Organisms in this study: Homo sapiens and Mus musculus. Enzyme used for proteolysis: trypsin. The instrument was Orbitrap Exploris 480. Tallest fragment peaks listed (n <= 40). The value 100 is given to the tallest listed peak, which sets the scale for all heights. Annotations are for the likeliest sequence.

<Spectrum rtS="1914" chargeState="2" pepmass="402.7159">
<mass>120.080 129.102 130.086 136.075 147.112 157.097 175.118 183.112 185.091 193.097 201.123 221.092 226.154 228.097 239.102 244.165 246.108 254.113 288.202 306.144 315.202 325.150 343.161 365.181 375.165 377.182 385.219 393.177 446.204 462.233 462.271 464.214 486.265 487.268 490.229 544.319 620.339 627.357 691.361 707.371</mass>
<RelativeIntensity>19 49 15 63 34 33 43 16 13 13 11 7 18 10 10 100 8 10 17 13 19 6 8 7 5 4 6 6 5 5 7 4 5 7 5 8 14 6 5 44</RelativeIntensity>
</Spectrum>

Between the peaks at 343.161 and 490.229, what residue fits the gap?
The peaks are 147.068 apart, matching phenylalanine (F) with residue mass 147.068.

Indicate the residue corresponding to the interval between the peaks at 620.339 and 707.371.
Difference 87.032, in line with serine (S) (residue mass 87.032).

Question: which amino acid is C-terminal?
Lysine (K)

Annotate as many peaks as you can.
y2 244.165
y1-H2O 129.102
y7 707.371
y1 147.112
a2 157.097
y3 315.202
F immonium 120.080
y2-H2O 226.154
y1-NH3 130.086
y6 620.339
b2 185.091
int SAF 306.144
b3-H2O 254.113
int SSA-H2O 228.097
b4 343.161
int SSA 246.108
y4 462.271
int SSAF 393.177
b4-H2O 325.150
b5 490.229
a5 462.233
int SAFA 377.182

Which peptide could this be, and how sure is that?
* PSSAFAPK, secure, 99%